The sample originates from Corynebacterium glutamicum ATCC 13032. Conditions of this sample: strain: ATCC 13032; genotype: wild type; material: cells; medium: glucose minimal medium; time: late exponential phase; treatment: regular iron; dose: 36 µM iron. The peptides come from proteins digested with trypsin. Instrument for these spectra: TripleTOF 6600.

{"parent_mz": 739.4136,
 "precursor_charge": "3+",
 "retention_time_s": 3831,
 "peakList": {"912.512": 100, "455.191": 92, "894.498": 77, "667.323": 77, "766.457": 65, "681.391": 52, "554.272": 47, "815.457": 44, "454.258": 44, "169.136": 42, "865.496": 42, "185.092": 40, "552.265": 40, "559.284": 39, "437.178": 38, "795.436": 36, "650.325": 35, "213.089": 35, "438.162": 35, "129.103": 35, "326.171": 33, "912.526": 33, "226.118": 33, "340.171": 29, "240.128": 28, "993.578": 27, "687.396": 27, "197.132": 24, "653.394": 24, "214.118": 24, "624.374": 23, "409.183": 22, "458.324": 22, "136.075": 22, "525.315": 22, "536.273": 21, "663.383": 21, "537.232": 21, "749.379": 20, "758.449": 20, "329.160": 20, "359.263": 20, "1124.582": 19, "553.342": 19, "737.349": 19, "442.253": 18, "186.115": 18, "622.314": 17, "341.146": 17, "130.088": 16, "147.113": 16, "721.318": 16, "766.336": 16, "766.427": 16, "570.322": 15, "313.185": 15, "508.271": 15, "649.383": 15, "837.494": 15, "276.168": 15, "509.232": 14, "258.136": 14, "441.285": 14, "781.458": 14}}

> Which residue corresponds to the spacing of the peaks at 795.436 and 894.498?
The two peaks differ by 99.062; this matches valine (V), residue mass 99.068.

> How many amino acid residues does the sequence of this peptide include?
The peptide is 22 residues long.

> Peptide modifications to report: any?
Nope.

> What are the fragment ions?
147.113 (y1 +K) | 359.263 (y3 +IV) | 687.396 (y6 +NDV) | 758.449 (y7 +A) | 815.457 (y8 +G) | 912.512 (y9 +P) | 1124.582 (y11 +PD) | 226.118 (b3 +GAP) | 681.391 (b7) | 795.436 (b8 +N) | 894.498 (b9 +V) | 993.578 (b10 +V) | 129.103 (y1-H2O) | 130.088 (y1-NH3) | 663.383 (b7-H2O) | 653.394 (a7) | 313.185 (internal VNV) | 326.171 (internal PVE) | 341.146 (internal DPGA)

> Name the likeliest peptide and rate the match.
GAPVEKVNVVVPDPGANDVIVK [99%]

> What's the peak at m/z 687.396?
Assignment for m/z 687.396: y6, i.e. the last 6 residues (NDVIVK), charge 1+.

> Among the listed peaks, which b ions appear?
b3, b7, b8, b9 and b10.

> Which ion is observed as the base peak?
The peak at m/z 912.512 belongs to y9, i.e. the last 9 residues (PGANDVIVK), charge 1+.

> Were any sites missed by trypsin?
Total missed: 1 (after K6).